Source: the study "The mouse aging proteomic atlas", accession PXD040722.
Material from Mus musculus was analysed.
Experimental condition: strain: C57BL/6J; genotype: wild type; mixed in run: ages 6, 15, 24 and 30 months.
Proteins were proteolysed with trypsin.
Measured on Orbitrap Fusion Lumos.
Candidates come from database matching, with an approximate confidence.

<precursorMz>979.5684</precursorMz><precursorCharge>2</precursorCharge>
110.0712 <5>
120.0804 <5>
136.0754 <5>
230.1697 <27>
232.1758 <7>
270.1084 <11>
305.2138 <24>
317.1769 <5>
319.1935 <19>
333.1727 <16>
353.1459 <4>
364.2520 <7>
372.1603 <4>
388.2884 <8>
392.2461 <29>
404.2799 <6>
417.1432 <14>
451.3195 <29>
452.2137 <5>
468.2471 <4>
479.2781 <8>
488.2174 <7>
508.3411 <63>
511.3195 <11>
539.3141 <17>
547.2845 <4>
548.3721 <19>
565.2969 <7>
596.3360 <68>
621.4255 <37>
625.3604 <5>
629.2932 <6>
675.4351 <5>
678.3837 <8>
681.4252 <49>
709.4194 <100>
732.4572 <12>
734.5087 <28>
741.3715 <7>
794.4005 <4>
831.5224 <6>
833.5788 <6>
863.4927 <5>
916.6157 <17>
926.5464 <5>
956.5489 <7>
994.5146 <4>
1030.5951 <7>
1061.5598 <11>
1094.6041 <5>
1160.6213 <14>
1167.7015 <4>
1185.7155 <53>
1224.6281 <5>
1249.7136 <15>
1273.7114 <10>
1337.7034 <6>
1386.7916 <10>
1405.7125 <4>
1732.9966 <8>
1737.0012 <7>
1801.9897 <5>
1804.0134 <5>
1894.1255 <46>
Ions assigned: 451.3195 y1 | 508.3411 y2 | 621.4255 y3 | 734.5087 y4 | 833.5788 y5 | 1249.7136 y9 | 625.3604 y9 2+ | 392.2461 b1 | 539.3141 b2 | 596.3360 b3 | 709.4194 b4 | 863.4927 b6 | 1224.6281 b9 | 1337.7034 b10 | 916.6157 y6-CH4SO | 1185.7155 y9-CH4SO | 1061.5598 b8-CH4SO | 1160.6213 b9-CH4SO | 1273.7114 b10-CH4SO | 1386.7916 b11-CH4SO | 364.2520 a1 | 511.3195 a2 | 681.4252 a4 | 270.1084 PGD internal | 417.1432 PGDM(ox) internal | 629.2932 PGDM(ox)VL internal | 120.0804 immonium F | 305.2138 cleaved tag
Assignment: (tmtpro)-SFGLPGDM(ox)VLLGK(tmtpro) 99%
Precursor mass error: +1.0 ppm
Intensity explained: 68%
Backbone bonds with an ion: 10 of 12
Source protein: Laminin subunit alpha-3 (Lama3, Q61789)
Precursor neutral mass: 1957.122 Da